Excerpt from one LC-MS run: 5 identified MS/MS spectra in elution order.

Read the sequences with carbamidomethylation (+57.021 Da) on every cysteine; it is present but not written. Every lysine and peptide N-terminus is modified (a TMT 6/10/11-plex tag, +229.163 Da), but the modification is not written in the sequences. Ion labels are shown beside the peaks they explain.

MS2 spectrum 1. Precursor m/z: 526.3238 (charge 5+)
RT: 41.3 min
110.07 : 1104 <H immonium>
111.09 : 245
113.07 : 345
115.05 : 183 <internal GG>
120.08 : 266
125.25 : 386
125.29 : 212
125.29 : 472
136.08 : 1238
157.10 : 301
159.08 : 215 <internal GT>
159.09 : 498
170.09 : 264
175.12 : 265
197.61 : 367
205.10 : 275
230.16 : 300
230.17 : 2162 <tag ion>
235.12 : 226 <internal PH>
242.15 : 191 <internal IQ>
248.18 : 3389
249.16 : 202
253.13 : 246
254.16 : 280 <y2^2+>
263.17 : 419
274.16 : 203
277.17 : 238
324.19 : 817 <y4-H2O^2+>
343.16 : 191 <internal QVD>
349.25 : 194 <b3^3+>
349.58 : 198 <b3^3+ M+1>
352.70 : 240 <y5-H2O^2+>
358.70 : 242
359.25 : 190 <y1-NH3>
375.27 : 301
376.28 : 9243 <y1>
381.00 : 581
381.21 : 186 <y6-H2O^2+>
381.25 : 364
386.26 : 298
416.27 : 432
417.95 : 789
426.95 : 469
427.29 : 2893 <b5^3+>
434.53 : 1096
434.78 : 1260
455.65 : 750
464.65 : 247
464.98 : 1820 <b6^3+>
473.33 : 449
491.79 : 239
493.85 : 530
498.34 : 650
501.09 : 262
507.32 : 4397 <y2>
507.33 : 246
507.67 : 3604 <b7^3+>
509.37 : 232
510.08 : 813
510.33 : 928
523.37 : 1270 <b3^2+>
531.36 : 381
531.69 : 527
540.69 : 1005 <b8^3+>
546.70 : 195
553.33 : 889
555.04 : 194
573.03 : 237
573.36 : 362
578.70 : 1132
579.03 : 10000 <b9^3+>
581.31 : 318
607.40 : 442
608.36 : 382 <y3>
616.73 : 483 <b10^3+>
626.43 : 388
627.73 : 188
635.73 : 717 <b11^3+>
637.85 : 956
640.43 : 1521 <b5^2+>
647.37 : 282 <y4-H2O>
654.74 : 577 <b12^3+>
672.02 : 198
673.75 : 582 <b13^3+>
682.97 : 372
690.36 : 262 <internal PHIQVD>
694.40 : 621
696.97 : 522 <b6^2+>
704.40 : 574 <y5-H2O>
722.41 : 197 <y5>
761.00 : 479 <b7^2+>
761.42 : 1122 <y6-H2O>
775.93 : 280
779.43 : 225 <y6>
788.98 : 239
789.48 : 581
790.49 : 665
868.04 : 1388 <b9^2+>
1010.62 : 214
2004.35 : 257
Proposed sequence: KTKPHIQVDIGGGTMK with an M+1 precursor [99%]
Bonds covered: 12 of 15 | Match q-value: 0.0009 | Neutral mass: 2626.583 Da (M+1 peak) | Order not shown by the fragments: K1-K3, P4-H5

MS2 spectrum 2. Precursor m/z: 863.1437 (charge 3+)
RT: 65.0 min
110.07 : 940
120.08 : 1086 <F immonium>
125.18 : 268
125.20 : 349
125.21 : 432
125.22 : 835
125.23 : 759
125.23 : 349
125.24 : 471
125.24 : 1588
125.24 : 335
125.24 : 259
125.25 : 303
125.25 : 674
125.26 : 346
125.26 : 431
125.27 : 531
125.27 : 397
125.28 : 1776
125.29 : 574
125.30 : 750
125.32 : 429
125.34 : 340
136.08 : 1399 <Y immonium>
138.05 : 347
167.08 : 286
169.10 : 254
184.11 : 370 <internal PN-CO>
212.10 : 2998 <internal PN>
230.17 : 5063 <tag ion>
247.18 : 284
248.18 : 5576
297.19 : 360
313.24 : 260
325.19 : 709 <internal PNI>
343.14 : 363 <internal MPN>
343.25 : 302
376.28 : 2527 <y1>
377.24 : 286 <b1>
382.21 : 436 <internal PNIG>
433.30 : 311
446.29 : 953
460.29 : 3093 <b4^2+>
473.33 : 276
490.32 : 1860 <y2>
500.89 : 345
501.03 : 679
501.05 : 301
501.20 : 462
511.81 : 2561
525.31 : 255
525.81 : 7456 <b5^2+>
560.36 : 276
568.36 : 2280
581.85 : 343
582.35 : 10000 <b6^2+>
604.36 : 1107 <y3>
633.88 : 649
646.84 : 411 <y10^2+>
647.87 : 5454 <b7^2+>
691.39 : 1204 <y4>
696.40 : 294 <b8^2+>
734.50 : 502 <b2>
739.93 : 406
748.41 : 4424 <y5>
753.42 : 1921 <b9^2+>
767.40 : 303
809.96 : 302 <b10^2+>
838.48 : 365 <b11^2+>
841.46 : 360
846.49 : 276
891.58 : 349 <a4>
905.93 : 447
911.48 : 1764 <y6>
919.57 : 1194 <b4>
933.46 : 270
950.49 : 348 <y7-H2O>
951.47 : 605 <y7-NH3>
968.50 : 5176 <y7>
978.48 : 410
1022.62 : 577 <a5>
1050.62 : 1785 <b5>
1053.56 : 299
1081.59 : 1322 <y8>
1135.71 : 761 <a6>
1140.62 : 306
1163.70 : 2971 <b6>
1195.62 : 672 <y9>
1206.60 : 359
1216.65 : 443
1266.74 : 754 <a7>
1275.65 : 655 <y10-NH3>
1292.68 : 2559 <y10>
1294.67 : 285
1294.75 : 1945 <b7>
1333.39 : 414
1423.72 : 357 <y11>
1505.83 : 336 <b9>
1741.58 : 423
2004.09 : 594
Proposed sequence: FKGQMLMPNIGYGSNNK with an M+1 precursor [99%]
Bonds covered: 15 of 16 | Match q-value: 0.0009 | Neutral mass: 2586.409 Da (M+1 peak) | Order not shown by the fragments: G3-Q4

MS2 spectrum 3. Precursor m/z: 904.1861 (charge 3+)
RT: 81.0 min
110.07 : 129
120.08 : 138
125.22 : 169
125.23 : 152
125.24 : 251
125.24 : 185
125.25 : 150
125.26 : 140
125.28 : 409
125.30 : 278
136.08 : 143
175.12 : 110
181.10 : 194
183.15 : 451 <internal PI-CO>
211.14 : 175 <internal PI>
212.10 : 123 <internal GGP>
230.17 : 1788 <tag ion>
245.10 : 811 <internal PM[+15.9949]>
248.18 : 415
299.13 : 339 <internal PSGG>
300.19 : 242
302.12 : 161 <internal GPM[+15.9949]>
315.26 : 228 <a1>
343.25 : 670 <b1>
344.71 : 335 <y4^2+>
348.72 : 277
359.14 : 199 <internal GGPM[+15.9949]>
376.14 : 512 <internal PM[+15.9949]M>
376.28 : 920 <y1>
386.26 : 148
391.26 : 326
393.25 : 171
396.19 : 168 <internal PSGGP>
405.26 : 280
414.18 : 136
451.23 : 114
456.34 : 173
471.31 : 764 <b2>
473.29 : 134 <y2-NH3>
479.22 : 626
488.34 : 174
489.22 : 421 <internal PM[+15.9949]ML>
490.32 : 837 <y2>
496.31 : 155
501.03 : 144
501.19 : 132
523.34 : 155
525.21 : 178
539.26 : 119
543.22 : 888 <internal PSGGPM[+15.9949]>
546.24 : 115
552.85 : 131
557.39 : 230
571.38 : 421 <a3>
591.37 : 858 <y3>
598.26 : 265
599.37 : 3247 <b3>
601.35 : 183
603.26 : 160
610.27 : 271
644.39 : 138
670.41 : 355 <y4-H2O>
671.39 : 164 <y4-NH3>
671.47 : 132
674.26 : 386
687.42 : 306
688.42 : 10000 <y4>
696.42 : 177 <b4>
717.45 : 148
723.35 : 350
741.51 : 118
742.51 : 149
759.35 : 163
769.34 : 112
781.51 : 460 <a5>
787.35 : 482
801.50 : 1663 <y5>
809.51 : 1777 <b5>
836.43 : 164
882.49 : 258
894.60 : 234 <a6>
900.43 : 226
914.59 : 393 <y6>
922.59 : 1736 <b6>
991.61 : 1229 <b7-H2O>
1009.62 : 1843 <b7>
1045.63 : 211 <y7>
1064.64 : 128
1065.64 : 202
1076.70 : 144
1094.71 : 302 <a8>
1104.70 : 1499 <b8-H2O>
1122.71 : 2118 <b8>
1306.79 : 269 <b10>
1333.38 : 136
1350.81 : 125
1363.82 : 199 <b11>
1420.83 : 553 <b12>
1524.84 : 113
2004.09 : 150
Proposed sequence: LQQPIISLPSGGPM[+15.9949]MLIPTNK with an M+1 precursor [90%]
Bonds covered: 18 of 20 | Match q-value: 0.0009 | Neutral mass: 2709.536 Da (M+1 peak) | Order not shown by the fragments: P9-S10, P13-M14

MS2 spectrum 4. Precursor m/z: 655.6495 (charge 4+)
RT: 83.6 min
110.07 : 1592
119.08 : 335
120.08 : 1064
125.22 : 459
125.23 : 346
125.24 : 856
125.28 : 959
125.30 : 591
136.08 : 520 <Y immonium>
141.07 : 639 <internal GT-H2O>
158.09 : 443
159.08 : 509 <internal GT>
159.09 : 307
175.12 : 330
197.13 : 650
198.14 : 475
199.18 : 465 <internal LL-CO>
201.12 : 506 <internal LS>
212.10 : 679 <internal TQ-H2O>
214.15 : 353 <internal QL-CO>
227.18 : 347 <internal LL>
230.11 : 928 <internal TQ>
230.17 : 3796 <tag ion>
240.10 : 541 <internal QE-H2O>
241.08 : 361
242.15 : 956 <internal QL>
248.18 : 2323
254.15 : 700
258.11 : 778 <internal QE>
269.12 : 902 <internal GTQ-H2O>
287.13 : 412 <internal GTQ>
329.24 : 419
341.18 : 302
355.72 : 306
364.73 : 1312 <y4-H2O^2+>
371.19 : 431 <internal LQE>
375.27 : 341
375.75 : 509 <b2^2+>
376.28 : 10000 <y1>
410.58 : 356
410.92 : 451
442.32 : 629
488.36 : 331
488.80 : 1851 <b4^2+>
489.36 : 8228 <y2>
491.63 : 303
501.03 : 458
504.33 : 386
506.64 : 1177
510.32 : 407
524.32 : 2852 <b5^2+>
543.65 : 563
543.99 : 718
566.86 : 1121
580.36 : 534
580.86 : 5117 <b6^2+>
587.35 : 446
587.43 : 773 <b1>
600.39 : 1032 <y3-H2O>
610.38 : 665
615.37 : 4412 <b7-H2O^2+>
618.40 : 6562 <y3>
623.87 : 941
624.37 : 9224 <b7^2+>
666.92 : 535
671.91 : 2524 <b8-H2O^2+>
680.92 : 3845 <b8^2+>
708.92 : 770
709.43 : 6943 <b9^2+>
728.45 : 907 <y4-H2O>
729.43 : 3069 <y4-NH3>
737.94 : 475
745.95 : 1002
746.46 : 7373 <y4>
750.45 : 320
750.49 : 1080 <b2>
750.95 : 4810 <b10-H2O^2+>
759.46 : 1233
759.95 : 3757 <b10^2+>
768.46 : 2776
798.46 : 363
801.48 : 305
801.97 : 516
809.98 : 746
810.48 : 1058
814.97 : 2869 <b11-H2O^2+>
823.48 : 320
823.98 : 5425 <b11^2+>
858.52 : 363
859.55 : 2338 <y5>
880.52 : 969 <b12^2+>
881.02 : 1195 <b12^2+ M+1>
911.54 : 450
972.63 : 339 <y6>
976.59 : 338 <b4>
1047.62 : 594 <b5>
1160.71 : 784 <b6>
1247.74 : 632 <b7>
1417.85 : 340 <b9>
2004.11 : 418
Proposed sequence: KYPEALSLGTQLLQELK with an M+1 precursor [99%]
Bonds covered: 15 of 16 | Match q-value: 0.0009 | Neutral mass: 2618.569 Da (M+1 peak) | Order not shown by the fragments: P3-E4

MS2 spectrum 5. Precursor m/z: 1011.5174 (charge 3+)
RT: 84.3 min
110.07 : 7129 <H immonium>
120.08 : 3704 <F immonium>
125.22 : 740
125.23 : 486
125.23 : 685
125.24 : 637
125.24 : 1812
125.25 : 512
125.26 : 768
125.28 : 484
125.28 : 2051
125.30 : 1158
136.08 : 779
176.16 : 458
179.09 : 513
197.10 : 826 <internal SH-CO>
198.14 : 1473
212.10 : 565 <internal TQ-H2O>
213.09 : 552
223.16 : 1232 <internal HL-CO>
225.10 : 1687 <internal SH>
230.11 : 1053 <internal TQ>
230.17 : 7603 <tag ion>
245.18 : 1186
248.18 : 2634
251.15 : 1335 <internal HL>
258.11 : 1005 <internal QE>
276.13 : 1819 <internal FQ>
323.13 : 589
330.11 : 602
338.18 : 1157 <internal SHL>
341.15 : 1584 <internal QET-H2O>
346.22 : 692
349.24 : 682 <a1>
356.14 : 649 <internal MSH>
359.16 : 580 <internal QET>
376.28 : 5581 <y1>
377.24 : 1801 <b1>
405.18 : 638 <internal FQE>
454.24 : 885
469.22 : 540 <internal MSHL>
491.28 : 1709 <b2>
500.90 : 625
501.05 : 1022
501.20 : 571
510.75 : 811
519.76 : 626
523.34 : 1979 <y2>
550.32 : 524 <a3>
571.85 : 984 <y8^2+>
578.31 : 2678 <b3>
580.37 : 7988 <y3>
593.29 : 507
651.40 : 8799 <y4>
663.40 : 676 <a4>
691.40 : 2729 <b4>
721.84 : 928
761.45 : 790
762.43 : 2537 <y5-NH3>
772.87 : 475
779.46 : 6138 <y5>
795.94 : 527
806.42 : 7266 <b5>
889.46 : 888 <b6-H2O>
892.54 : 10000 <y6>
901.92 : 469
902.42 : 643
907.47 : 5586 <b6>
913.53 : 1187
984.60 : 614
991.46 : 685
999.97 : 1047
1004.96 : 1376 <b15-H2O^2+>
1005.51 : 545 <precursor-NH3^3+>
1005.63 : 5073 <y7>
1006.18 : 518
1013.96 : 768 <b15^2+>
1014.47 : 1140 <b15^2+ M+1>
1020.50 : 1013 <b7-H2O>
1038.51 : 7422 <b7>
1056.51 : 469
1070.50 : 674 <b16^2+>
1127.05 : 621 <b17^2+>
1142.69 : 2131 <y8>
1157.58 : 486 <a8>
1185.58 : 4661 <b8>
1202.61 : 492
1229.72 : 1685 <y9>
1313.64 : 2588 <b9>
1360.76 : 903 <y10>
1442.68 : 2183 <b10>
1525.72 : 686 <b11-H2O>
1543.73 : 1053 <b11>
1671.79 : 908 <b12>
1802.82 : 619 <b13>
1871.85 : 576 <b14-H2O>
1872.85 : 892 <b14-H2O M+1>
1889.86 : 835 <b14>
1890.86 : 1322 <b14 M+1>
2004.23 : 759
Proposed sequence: FNSIDTMFQETQMSHLLQAGFK with an M+1 precursor [99%]
Bonds covered: 21 of 21 | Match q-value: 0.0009 | Neutral mass: 3031.530 Da (M+1 peak) | Order not shown by the fragments: none

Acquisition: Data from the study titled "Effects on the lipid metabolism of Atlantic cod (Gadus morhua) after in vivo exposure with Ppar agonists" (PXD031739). Biological source: Gadus morhua. Juvenile male Atlantic cod were injected with the Ppar agonists WY-14,643 or GW501516 at low and high dose, or with solvent control. Liver proteomics with TMT 10-plex labelling was used to study effects on lipid metabolism. Sample details: material: liver. Digested with trypsin. Spectra were recorded on Q Exactive using HCD fragmentation.